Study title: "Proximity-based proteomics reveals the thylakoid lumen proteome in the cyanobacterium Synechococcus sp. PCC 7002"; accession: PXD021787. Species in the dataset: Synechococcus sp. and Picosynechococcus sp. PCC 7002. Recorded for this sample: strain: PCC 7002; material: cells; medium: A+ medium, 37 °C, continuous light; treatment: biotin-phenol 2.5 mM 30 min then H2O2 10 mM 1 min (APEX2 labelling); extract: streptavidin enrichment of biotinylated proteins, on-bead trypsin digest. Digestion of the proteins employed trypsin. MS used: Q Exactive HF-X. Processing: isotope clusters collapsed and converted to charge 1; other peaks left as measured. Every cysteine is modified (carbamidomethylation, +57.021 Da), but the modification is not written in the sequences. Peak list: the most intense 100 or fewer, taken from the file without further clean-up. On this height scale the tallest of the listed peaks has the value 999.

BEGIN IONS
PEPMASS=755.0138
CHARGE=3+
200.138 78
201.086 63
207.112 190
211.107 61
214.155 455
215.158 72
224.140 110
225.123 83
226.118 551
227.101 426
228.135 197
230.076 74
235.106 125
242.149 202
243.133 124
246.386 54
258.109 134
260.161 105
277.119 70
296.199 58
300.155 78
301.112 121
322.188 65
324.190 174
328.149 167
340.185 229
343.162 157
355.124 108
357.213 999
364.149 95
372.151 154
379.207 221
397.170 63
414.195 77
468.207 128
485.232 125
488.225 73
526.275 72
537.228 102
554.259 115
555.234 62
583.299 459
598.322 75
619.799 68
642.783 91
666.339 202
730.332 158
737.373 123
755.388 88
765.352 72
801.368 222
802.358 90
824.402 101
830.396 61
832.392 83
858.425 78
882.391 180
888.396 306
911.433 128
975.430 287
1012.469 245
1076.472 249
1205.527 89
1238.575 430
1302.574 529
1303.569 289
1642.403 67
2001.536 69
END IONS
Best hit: LNDAALSFEPETSSAM[+15.9949]GFGFR
Confidence: 99%
Other candidates: none
Theoretical neutral mass: 2262.0263 Da | Intensity explained: 48% | Cleavages seen: 16 of 20 | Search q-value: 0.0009 | Protein match: Elongation factor 4 (lepA, B1XK44) | Position in protein: 324-344 | Precursor neutral mass: 2262.020 Da
Peaks accounted for:
y2 +FR: 322.188
y3 +G: 379.207
y4 +F: 526.275
y5 +G: 583.299
y6 +M[+15.9949]: 730.332
y7 +A: 801.368
y8 +S: 888.396
y9 +S: 975.430
y9^2: 488.225
y10 +T: 1076.472
y11 +E: 1205.527
y12 +P: 1302.574
b2 +LN: 228.135
b3 +D: 343.162
b4 +A: 414.195
b5 +A: 485.232
b6 +L: 598.322
y7-CH4SO: 737.373
y8-CH4SO: 824.402
y9-CH4SO: 911.433
y12-CH4SO: 1238.575
y12-H2O^2: 642.783
b2-NH3: 211.107
b4-NH3: 397.170
b5-NH3: 468.207
a2: 200.138
int(DAA): 258.109
int(NDA): 301.112
int(PET): 328.149
int(SFE): 364.149
int(NDAA): 372.151
y12 isotope: 1303.569